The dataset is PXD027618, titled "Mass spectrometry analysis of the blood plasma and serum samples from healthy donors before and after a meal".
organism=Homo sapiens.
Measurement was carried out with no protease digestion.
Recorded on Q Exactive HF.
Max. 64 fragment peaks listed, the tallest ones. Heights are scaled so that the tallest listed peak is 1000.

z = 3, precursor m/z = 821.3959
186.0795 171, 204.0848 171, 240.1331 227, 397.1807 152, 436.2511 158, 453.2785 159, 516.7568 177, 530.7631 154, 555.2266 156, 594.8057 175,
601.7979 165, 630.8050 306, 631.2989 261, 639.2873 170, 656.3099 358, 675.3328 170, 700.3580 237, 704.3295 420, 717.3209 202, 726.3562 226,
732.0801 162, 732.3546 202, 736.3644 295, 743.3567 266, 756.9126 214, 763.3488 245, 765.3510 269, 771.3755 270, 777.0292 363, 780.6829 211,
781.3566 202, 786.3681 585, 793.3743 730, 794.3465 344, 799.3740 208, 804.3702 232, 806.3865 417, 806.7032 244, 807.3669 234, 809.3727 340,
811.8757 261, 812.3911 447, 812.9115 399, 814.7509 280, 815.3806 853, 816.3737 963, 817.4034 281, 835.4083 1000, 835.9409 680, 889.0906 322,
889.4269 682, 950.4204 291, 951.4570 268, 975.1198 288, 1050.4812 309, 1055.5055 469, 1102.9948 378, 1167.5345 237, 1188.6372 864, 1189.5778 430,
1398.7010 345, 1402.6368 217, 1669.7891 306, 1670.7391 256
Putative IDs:
1. KESSSHHPGIAEFPSRGKSSSYS (good)
Mods: none
Molecular formula: C105H160N32O37
Calculated mass: 2461.1622 Da
Bond coverage: 7 of 22
From protein: Fibrinogen alpha chain (FGA, P02671)
Residues: 558-580
Annotation: 240.1331 = b2-H2O | 397.1807 = b7²⁺ | 530.7631 = b10²⁺ | 601.7979 = y11²⁺ | 630.8050 = b12²⁺ | 656.3099 = b6 | 704.3295 = b13²⁺ | 793.3743 = b7 | 815.3806 = parent-H2O³⁺ | 835.4083 = y16²⁺ | 1050.4812 = y20-H2O²⁺ | 1055.5055 = y10 | 1102.9948 = y21²⁺ | 1167.5345 = y22²⁺ | 1402.6368 = y13 | 1669.7891 = y16